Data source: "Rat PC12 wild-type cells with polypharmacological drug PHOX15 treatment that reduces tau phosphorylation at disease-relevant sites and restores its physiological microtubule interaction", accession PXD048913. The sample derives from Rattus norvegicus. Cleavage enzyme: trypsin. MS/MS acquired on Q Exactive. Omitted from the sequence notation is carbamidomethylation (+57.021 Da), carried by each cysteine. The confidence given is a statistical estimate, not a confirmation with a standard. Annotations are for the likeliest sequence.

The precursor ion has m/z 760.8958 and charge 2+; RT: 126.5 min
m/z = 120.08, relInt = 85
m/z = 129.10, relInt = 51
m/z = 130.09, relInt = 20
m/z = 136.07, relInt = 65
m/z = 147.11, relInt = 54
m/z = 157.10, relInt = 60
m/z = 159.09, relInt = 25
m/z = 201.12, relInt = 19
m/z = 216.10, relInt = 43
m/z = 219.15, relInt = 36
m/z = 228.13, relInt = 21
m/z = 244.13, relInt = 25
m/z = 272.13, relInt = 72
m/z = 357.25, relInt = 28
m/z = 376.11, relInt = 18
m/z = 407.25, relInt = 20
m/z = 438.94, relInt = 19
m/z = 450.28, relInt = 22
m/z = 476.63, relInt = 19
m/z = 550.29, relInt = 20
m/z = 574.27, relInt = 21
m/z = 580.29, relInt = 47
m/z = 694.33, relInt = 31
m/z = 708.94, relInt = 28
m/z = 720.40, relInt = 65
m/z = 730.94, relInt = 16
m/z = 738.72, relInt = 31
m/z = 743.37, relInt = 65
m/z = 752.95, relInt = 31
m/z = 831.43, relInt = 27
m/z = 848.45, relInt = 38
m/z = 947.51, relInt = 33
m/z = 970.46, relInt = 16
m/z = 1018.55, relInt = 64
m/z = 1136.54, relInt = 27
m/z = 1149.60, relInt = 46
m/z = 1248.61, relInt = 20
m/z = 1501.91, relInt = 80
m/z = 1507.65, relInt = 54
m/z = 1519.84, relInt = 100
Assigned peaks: 147.11 y(1) +K | 550.29 y(4) +QQF | 720.40 y(6) +GL | 848.45 y(7) +Q | 947.51 y(8) +V | 1018.55 y(9) +A | 1149.60 y(10) +M | 157.10 b(1) +[Carbamyl]-L | 244.13 b(2) +S | 574.27 b(5) +QMA | 130.09 y(1)-17 | 831.43 y(7)-17 | 129.10 a(1) | 120.08 immonium F
Ranking:
#1 [Carbamyl]-LSQMAVQGLQQFK (prob. 70%)
#2 none of these (prob. 30%)
Measured neutral mass: 1519.777 Da